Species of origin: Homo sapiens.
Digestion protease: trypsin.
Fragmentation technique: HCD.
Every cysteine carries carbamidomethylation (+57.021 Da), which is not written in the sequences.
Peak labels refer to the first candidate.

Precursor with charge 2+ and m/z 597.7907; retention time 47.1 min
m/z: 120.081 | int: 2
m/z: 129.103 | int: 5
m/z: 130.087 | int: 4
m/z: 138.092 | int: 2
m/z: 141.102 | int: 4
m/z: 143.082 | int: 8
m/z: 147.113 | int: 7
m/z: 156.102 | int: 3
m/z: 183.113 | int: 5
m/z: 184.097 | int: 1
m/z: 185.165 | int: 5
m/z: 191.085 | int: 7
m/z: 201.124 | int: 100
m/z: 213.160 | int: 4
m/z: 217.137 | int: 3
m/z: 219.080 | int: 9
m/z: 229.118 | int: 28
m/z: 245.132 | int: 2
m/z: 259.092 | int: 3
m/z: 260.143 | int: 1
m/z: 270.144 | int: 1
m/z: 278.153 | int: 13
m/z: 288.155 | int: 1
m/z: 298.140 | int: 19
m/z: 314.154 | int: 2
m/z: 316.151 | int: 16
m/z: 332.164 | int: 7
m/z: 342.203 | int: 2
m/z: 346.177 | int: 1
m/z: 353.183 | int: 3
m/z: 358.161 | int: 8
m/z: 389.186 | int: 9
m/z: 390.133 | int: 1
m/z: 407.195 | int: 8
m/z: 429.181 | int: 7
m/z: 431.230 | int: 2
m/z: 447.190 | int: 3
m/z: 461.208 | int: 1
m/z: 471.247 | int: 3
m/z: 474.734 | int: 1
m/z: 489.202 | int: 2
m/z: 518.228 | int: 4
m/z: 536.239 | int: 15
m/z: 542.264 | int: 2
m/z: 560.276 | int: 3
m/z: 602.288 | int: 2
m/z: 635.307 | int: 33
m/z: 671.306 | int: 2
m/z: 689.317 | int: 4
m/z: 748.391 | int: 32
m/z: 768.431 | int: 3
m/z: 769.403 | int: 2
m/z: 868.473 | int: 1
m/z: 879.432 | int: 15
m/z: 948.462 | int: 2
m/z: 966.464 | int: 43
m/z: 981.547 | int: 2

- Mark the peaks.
  129.10 y1-H2O, 130.09 y1-NH3, 147.11 y1, 185.17 internal-IV-CO, 191.09 internal-SM-CO, 201.12 a2, 213.16 internal-IV, 217.14 internal-MI-CO, 219.08 internal-SM, 229.12 b2, 245.13 internal-MI, 259.09 internal-EE, 260.14 y2-H2O, 278.15 y2, 288.16 a3, 298.14 b3-H2O, 314.15 internal-LSM-H2O, 316.15 b3, 332.16 internal-LSM, 342.20 internal-IVE, 358.16 internal-VEE, 389.19 y3-H2O, 390.13 internal-EEM, 407.20 y3, 429.18 b4-H2O, 431.23 internal-SMIV, 447.19 b4, 471.25 internal-IVEE, 474.73 y8-H2O²⁺, 489.20 internal-VEEM, 518.23 y4-H2O, 536.24 y4, 542.26 b5-H2O, 560.28 b5, 635.31 y5, 748.39 y6, 879.43 y7, 948.46 y8-H2O, 966.46 y8

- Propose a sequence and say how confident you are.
  N(+0.98)LSMIVEEMK (prob. 0.99)

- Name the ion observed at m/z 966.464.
  That's y8 at m/z 966.464, in other words the last 8 residues (SMIVEEMK), charge 1+.

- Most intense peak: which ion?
  m/z 201.124 = a2; the first 2 residues (NL), charge 1+, minus CO.

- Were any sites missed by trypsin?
  No missed sites.

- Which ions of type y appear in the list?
  y1, y2, y3, y4, y5, y6, y7 and y8.